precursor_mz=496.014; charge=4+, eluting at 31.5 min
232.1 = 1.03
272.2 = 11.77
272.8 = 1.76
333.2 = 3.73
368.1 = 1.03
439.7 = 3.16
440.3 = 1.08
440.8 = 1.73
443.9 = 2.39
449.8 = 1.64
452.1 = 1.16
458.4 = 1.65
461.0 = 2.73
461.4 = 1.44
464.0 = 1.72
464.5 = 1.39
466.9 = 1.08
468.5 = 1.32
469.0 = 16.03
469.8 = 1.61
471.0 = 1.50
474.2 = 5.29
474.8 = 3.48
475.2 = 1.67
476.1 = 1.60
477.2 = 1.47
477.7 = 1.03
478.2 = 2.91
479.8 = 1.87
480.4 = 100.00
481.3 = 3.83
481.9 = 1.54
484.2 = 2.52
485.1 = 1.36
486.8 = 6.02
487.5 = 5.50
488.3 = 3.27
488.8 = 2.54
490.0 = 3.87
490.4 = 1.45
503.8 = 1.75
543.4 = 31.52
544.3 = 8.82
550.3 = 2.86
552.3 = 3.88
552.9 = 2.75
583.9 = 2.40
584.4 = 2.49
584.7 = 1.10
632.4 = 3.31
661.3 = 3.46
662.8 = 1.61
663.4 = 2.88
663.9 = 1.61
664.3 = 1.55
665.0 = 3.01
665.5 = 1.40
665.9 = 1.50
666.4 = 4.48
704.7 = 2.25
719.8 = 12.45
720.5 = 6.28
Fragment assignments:
333.2,y3
543.4,y5
272.2,y5++
552.3,y7++
632.4,y8++
719.8,b10++
480.4,b10+++
544.3,y5 isotope
Matches:
* RGSLC[+57.0215]SGC[+57.0215]QK[+304.2071]PITGR - 0.99
Formula: C74[13C]7H142N26[15N]2O25S2 | Share of listed intensity explained: 56% | Bonds covered: 4 of 14 | Protein match: Paxillin (PXN, P49023) | Residues whose order the peaks leave open: R1-G7, Q9-K10, P11-I12, T13-R15

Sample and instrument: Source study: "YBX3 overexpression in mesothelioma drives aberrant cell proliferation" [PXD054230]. The origin of the sample is Homo sapiens. Experimental condition: material: cultured cells; mixed conditions: mesothelioma patient-derived cell lines 7T, 8T, 13T and healthy primary control cells. The protein sample was treated with trypsin for digestion. These are CID spectra acquired on Orbitrap Fusion Lumos. Fragments were measured at unit resolution, so match them within 0.5 m/z.